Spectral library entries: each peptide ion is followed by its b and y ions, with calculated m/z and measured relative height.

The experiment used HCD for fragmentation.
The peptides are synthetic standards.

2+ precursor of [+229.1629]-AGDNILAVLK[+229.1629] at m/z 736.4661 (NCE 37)
301.207(0.270)(b1) 358.229(0.090)(b2) 376.276(0.690)(y1) 473.256(1.000)(b3) 489.360(0.620)(y2) 587.299(0.550)(b4) 588.428(0.390)(y3) 659.465(0.500)(y4)
700.383(0.580)(b5) 772.549(0.420)(y5) 813.467(0.540)(b6) 884.504(0.710)(b7) 983.572(0.490)(b8) 999.676(0.290)(y7) 1096.656(0.200)(b9) 1171.725(0.110)(y9)

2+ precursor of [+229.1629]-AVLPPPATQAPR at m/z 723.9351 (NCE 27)
175.119(0.010)(y1) 272.172(0.030)(y2) 301.207(0.210)(b1) 343.209(0.010)(y3) 400.276(0.460)(b2) 419.233(0.020)(y8++) 467.759(0.070)(y9++) 513.360(1.000)(b3)
610.413(0.040)(b4) 740.405(0.010)(y7) 837.458(0.060)(y8) 934.510(0.570)(y9) 1047.595(0.100)(y10) 1146.663(0.050)(y11) 1175.699(0.010)(b10)

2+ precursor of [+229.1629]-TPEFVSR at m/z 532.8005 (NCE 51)
175.119(1.000)(y1) 262.151(0.220)(y2) 331.218(0.810)(b1) 361.219(0.080)(y3) 508.288(0.260)(y4) 557.313(0.740)(b3) 637.330(0.060)(y5) 704.382(0.130)(b4)
734.383(0.130)(y6)

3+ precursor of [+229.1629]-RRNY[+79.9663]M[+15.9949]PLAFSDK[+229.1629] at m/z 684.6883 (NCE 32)
271.690(0.080)(b2++) 363.205(0.040)(y4++) 376.276(1.000)(y1) 386.271(0.090)(b1) 450.226(0.190)(b4++) 491.303(0.310)(y2) 503.792(0.180)(y7++) 523.744(0.580)(b5++)
572.270(0.140)(b6++) 578.335(0.770)(y3) 628.812(0.800)(b7++) 664.331(0.710)(b8++) 725.403(0.840)(y4) 737.865(0.310)(b9++) 781.381(0.060)(b10++) 796.440(0.840)(y5)
833.897(0.070)(y11++) 838.895(0.200)(b11++) 909.524(0.090)(y6) 1006.577(0.340)(y7) 1046.480(0.090)(b5)

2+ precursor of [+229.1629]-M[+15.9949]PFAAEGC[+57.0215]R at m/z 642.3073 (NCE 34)
175.119(0.280)(y1) 377.206(0.470)(b1) 392.171(0.510)(y3) 454.208(0.040)(y8++) 521.214(0.040)(y4) 592.251(0.090)(y5) 621.327(0.090)(b3) 663.288(0.090)(y6)
692.364(0.080)(b4) 763.401(0.120)(b5) 810.356(0.030)(y7) 892.444(0.090)(b6) 907.409(1.000)(y8) 949.465(0.020)(b7) 1109.496(0.020)(b8)

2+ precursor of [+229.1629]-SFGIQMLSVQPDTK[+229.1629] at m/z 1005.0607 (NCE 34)
317.202(0.368)(b1) 376.276(0.579)(y1) 464.271(0.158)(b2) 477.323(1.000)(y2) 521.292(0.316)(b3) 592.350(0.053)(y3) 634.376(0.316)(b4) 689.403(0.947)(y4)
762.435(0.368)(b5) 817.462(0.263)(y5) 893.475(0.316)(b6) 916.530(0.158)(y6) 1003.562(0.263)(y7) 1006.559(0.421)(b7) 1093.591(0.158)(b8) 1116.646(0.105)(y8)
1192.660(0.105)(b9) 1247.687(0.053)(y9) 1320.718(0.105)(b10)